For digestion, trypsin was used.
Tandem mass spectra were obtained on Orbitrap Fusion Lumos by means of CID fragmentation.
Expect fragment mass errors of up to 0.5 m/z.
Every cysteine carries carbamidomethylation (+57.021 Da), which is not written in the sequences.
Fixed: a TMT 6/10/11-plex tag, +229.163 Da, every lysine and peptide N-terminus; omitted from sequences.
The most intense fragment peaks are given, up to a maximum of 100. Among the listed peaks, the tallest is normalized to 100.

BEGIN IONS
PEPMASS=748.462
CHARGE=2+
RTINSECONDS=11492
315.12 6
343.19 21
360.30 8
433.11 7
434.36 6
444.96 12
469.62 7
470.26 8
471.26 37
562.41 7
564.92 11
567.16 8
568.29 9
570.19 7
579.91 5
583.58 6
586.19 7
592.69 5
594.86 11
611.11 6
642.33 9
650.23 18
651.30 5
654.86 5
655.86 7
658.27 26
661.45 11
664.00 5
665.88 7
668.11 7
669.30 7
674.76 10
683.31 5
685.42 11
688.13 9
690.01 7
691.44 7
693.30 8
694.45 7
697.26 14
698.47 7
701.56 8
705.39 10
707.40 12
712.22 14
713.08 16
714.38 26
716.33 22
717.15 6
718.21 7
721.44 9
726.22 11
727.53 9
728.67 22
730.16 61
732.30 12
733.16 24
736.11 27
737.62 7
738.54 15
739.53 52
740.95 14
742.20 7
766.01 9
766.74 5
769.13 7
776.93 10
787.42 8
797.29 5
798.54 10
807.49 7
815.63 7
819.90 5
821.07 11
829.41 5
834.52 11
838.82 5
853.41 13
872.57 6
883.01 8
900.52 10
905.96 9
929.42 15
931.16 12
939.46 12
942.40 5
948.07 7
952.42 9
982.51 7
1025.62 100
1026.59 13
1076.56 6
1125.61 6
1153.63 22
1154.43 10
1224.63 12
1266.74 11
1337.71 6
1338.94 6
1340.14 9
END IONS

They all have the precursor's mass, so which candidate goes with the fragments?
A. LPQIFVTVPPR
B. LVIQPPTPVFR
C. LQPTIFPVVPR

Choice C, LQPTIFPVVPR.

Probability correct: 99%
Fragment matches: {"y4": 470.26, "y6": 714.38, "y9": 1025.62, "y10": 1153.63, "b1": 343.19, "b2": 471.26, "b3": 568.29, "b6": 929.42, "b8": 1125.61, "b9": 1224.63, "a1": 315.12, "precursor-H2O 2+": 739.53, "y10 iso1": 1154.43}